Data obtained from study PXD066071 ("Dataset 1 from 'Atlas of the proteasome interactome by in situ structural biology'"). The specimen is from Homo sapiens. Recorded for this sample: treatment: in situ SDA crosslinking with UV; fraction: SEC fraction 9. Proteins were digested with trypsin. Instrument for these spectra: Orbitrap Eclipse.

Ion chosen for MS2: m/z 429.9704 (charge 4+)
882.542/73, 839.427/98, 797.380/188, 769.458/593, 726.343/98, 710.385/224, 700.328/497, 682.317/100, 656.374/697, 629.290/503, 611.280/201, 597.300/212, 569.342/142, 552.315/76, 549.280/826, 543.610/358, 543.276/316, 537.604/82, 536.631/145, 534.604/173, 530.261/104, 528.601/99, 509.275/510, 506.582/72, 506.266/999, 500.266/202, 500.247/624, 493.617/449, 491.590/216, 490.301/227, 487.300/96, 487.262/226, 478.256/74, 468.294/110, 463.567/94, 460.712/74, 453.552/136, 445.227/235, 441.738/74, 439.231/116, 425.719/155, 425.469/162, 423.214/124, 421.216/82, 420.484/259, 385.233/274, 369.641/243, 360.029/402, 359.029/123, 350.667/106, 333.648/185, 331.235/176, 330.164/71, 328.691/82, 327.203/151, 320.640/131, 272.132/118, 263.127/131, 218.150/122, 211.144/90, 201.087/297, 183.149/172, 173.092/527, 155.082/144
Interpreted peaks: 506.27 y13+++, 549.28 y14+++, 656.37 y6, 769.46 y7, 173.09 a2, 201.09 b2, 385.23 y7++, 369.64 b6++, 490.30 y9++, 331.24 y3, 183.15 internal-PI-CO, 425.47 p-H2O++++, 425.72 p-NH3++++, 327.20 y9+++, 569.34 y5, 218.15 y2, 439.23 internal-ISTH, 468.29 y4, 211.14 internal-PI, 328.69 y6++, 552.32 y5-NH3, 882.54 y8
Peptide call: AELRDDPIISTHLAK, carrying a calcium ion in place of two protons (+37.947 Da) at an undetermined site (90%)
Protein: 26S proteasome non-ATPase regulatory subunit 11 (PSMD11, O00231); Protein positions: 311-325; Protein's organism: Homo sapiens